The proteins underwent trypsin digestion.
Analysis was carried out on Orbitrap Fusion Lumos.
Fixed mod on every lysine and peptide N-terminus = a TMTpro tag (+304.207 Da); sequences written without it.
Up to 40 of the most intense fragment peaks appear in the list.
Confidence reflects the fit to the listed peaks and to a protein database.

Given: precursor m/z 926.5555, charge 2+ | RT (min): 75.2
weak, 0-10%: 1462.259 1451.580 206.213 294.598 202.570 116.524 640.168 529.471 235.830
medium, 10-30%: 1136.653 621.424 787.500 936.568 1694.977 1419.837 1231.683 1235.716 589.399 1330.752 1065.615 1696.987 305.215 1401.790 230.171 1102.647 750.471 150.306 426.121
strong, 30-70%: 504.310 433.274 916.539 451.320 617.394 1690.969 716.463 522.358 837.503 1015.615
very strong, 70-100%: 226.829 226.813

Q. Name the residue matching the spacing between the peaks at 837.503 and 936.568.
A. The separation is 99.065, consistent with valine (V) at residue mass 99.068.

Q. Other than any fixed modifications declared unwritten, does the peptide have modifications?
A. No reportable modification.

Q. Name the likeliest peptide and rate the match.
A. QAIVAEVSEVAK
Match confidence: very high, 99%

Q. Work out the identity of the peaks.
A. 504.310 b(2) | 433.274 b(1) | 916.539 b(6) | 451.320 y(1) | 617.394 b(3) | 716.463 b(4) | 522.358 y(2) | 837.503 y(5) | 1015.615 b(7) | 1136.653 y(8) | 621.424 y(3) | 787.500 b(5) | 936.568 y(6) | 1419.837 y(11) | 1231.683 b(9) | 1235.716 y(9) | 589.399 a(3) | 1330.752 b(10) | 1065.615 y(7) | 305.215 intact tag | 1401.790 b(11) | 1102.647 b(8) | 750.471 y(4)

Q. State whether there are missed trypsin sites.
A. Missed cleavages: none.

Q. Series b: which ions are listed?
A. b1, b2, b3, b4, b5, b6, b7, b8, b9, b10 and b11.

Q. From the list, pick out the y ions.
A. y1, y2, y3, y4, y5, y6, y7, y8, y9 and y11.

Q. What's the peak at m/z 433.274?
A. m/z 433.274: b(1), the first residue (Q), charge 1+.